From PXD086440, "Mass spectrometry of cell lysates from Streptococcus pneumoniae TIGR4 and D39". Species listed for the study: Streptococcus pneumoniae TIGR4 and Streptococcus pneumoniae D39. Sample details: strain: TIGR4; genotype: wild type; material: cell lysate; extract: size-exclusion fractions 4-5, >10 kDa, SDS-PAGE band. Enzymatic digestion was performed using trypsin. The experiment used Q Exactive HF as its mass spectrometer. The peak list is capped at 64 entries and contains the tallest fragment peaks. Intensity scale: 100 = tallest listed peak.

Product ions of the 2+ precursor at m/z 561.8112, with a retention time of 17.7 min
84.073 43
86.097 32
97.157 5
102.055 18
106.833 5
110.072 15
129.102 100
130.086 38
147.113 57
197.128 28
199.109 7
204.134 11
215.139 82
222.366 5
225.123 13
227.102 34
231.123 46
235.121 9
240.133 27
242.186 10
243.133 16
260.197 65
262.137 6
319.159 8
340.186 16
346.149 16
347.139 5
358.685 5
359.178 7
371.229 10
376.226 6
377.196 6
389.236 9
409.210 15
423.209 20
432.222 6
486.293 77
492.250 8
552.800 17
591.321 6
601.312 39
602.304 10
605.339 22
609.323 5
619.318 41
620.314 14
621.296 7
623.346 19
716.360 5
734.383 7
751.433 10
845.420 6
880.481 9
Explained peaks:
| m/z | ion |
|---|---|
| 147.113 | y1 |
| 260.197 | y2 |
| 389.236 | y3 |
| 486.293 | y4 |
| 623.346 | y5 |
| 751.433 | y6 |
| 376.226 | y6^2 |
| 880.481 | y7 |
| 243.133 | b2 |
| 734.383 | b6 |
| 432.222 | b7^2 |
| 129.102 | y1-H2O |
| 130.086 | y1-NH3 |
| 242.186 | y2-H2O |
| 371.229 | y3-H2O |
| 605.339 | y5-H2O |
| 225.123 | b2-H2O |
| 619.318 | b5-H2O |
| 620.314 | b5-NH3 |
| 716.360 | b6-H2O |
| 358.685 | b6-H2O^2 |
| 359.178 | b6-NH3^2 |
| 845.420 | b7-H2O |
| 423.209 | b7-H2O^2 |
| 102.055 | a1 |
| 215.139 | a2 |
| 552.800 | prec-H2O^2 |
| 199.109 | PE-CO internal |
| 227.102 | PE internal |
| 235.121 | HP internal |
| 340.186 | PEI internal |
| 86.097 | imm. L/I |
| 110.072 | imm. H |
Rank 1: ELEKHPEIK [99%]
Molecular formula: C50H83N13O16
Precursor error: -0.2 ppm
Cleavages seen: 7 of 8
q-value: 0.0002
Protein: Iron-compound ABC transporter, iron compound-binding protein (SPD_0915, A0A0H2ZRN8)
Stretches of unproven order: E1-L2